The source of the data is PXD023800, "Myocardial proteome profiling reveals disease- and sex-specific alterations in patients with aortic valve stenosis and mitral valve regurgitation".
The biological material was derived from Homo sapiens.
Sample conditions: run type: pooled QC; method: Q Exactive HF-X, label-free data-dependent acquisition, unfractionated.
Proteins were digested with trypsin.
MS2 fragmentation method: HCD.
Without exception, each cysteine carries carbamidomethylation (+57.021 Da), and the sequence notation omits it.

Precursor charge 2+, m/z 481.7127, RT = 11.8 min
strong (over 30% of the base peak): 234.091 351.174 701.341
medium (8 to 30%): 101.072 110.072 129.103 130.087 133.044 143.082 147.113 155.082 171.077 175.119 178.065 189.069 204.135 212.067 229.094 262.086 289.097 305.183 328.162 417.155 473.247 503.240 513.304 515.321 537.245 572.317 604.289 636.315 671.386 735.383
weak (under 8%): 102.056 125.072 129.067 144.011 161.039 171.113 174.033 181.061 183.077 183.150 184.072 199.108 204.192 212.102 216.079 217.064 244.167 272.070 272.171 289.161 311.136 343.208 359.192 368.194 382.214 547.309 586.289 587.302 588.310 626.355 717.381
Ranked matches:
1) CTPTCAPR (high)
Modified residues: only the fixed ones | Formula: C37H63N13O13S2 | Calculated monoisotopic mass: 961.4110 Da | Precursor mass error: -0.1 ppm | Matched intensity: 31% | Protein: Isoform 2 of Latent-transforming growth factor beta-binding protein 4 (LTBP4, Q8N2S1-2) | Location: 54-61 | Taxon: Homo sapiens | Neutral mass: 961.411 Da | Stretches of unproven order: C1-T2
Fragment annotation:
a1 133.04
y1 175.12
a2 234.09
b2 262.09
y2 272.17
y3 343.21
y6²⁺ 351.17
y4 503.24
y5 604.29
y6 701.34